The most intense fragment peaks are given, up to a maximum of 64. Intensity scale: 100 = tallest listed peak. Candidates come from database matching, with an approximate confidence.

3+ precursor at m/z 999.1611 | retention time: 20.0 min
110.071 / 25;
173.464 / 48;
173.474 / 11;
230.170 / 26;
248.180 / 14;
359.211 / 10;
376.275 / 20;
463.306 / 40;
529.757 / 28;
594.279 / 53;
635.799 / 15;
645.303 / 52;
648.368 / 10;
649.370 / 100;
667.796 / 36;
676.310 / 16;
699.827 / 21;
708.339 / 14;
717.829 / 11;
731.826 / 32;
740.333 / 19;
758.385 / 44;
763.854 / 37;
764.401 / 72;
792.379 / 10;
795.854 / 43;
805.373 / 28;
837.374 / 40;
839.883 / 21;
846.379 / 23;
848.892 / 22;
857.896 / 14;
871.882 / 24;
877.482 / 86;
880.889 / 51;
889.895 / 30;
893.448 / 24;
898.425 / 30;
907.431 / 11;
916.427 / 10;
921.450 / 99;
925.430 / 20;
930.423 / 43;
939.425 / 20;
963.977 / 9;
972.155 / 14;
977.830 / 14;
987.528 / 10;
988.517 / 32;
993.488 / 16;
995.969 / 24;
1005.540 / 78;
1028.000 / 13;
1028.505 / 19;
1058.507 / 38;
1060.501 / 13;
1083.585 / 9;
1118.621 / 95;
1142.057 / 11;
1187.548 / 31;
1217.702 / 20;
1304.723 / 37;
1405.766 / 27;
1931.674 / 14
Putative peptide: (tmt)-EGNDLYHEM(ox)QQTSVIQLDGESK(tmt)
Certainty: 99%
Modifications: a TMT 6/10/11-plex tag on the N-terminus, oxidation on M9 and a TMT 6/10/11-plex tag on K22 | Molecular formula: C121[13C]8H205N31[15N]2O46S | Theoretical neutral mass: 2994.4646 Da | Bonds covered: 18 of 21 | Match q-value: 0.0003 | Organism: Chaetomium thermophilum | Stretches of unproven order: G2-D4, G19-E20
What each peak is:
110.071 / 25 <imm(H)>;
173.464 / 48 <n/a>;
173.474 / 11 <n/a>;
230.170 / 26 <tag ion>;
248.180 / 14 <n/a>;
359.211 / 10 <b1>;
376.275 / 20 <y1>;
463.306 / 40 <y2>;
529.757 / 28 <b7++>;
594.279 / 53 <b8++>;
635.799 / 15 <n/a>;
645.303 / 52 <b4>;
648.368 / 10 <n/a>;
649.370 / 100 <y4>;
667.796 / 36 <b9++>;
676.310 / 16 <n/a>;
699.827 / 21 <n/a>;
708.339 / 14 <n/a>;
717.829 / 11 <n/a>;
731.826 / 32 <b10++>;
740.333 / 19 <n/a>;
758.385 / 44 <b5>;
763.854 / 37 <n/a>;
764.401 / 72 <y5>;
792.379 / 10 <n/a>;
795.854 / 43 <b11++>;
805.373 / 28 <n/a>;
837.374 / 40 <b12-H2O++>;
839.883 / 21 <n/a>;
846.379 / 23 <b12++>;
848.892 / 22 <n/a>;
857.896 / 14 <n/a>;
871.882 / 24 <n/a>;
877.482 / 86 <y6>;
880.889 / 51 <b13-H2O++>;
889.895 / 30 <b13++>;
893.448 / 24 <a6>;
898.425 / 30 <n/a>;
907.431 / 11 <n/a>;
916.427 / 10 <n/a>;
921.450 / 99 <b6>;
925.430 / 20 <n/a>;
930.423 / 43 <b14-H2O++>;
939.425 / 20 <b14++>;
963.977 / 9 <n/a>;
972.155 / 14 <n/a>;
977.830 / 14 <precursor-CH4SO+++>;
987.528 / 10 <y7-H2O>;
988.517 / 32 <y7-NH3>;
993.488 / 16 <precursor-NH3+++>;
995.969 / 24 <b15++>;
1005.540 / 78 <y7>;
1028.000 / 13 <n/a>;
1028.505 / 19 <n/a>;
1058.507 / 38 <b7>;
1060.501 / 13 <n/a>;
1083.585 / 9 <n/a>;
1118.621 / 95 <y8>;
1142.057 / 11 <n/a>;
1187.548 / 31 <b8>;
1217.702 / 20 <y9>;
1304.723 / 37 <y10>;
1405.766 / 27 <y11>;
1931.674 / 14 <n/a>

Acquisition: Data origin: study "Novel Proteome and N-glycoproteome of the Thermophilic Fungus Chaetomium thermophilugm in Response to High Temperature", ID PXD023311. The biological source of the sample is Thermochaetoides thermophila. Sample conditions: strain: CGMCC 3.17990; material: mycelium; medium: CCM medium; time: 3 days growth; temperature: 30, 50 and 55 °C mixed in one TMT set; fraction: 4. The sample was digested using trypsin. How were the spectra acquired? On Q Exactive Plus, using HCD.